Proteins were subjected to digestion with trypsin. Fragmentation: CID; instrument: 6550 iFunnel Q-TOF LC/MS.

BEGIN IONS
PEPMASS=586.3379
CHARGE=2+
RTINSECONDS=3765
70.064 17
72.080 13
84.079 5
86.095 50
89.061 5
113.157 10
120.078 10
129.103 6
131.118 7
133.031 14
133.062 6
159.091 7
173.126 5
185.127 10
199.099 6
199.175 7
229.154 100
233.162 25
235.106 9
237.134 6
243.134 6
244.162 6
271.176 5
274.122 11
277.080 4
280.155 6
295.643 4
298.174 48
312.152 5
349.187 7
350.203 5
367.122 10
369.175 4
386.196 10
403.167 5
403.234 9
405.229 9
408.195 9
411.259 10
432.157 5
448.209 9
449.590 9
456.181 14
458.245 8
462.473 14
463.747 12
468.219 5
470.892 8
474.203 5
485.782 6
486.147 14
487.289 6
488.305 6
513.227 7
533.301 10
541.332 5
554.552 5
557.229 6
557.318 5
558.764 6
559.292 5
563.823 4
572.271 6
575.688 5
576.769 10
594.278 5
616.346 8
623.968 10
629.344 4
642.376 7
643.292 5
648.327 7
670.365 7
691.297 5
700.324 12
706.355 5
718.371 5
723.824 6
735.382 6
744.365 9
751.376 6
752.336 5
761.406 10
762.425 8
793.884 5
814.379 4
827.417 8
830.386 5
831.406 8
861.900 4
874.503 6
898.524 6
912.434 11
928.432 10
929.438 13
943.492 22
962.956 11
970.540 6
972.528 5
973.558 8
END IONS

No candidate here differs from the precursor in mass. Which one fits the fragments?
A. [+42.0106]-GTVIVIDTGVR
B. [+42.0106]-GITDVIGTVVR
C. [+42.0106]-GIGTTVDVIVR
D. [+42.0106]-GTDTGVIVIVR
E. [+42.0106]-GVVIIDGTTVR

E.

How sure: almost certain, 99%
Matched peaks:
  533.301 y(5)
  648.327 y(6)
  761.406 y(7)
  874.503 y(8)
  973.558 y(9)
  487.289 y(9)^2
  298.174 b(3)
  411.259 b(4)
  72.080 Imm-V
  86.095 Imm-L/I